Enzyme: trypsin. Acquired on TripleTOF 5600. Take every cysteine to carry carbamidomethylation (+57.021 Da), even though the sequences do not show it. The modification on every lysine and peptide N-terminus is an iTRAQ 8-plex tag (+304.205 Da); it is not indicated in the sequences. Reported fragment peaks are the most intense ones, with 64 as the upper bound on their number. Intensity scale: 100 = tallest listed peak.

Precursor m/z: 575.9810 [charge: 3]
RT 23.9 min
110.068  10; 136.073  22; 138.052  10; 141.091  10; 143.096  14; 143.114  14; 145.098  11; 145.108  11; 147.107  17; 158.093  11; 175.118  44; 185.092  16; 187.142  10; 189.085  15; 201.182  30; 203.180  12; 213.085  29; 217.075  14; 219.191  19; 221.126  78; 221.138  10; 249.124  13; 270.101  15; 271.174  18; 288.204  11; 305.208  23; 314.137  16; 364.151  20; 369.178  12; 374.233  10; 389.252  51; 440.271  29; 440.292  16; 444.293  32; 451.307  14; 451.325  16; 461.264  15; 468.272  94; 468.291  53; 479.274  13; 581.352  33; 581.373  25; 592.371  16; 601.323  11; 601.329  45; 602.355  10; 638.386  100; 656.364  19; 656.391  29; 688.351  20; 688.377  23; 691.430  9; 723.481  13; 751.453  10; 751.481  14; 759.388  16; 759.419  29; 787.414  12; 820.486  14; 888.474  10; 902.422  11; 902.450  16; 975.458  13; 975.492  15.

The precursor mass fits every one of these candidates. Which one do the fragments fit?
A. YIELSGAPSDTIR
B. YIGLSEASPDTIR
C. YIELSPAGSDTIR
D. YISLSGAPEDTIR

YIGLSEASPDTIR, candidate B.

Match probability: 99%
Assignments:
638.39 → b3+
468.27 → b1+
389.25 → y3+
601.33 → y5+
175.12 → y1+
581.35 → b2+
440.27 → a1+
305.21 → whole tag
136.07 → immonium Y
688.35 → y6+
271.17 → y2-NH3+
759.39 → y7+
820.49 → b5-H2O+
975.46 → y9+
158.09 → y1-NH3+
288.20 → y2+
751.45 → b4+